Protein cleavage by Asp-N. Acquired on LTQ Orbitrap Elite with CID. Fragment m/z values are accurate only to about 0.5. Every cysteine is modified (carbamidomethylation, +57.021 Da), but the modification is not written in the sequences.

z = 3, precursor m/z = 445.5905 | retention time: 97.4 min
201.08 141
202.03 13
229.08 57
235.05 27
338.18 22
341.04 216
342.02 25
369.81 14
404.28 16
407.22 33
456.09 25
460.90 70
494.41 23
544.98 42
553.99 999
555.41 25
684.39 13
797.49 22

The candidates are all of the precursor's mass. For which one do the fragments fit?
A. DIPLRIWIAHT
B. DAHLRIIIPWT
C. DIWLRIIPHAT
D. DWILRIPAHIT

DIWLRIIPHAT (C).

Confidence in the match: 0.99
Fragment matches: a2 (201.08), b2 (229.08), b7++ (456.09), y8++ (460.90), y9-H2O++ (544.98), y9++ (553.99), b5 (684.39), b6 (797.49)